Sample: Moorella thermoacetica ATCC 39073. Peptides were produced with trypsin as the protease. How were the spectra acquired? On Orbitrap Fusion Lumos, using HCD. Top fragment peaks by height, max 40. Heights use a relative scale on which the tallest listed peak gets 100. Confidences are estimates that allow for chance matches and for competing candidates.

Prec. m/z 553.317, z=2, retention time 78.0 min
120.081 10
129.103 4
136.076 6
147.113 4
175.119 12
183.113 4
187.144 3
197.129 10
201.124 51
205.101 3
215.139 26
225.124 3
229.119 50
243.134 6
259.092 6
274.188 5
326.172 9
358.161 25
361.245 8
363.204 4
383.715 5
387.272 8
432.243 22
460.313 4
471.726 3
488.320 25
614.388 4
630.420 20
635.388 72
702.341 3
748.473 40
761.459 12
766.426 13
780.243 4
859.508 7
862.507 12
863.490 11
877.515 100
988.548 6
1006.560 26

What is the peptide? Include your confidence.
VEEIFTLVR
Probability correct: 99%

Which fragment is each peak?
immonium F 120.081, y1 175.119, internal TL-28 187.144, internal TL-18 197.129, a2 201.124, internal TL 215.139, internal EI-18 225.124, b2 229.119, internal EI 243.134, internal EE 259.092, y2 274.188, b3 358.161, y3 387.272, y4 488.320, y5 635.388, y6 748.473, y7-18 859.508, y7 877.515, y8-18 988.548, y8 1006.560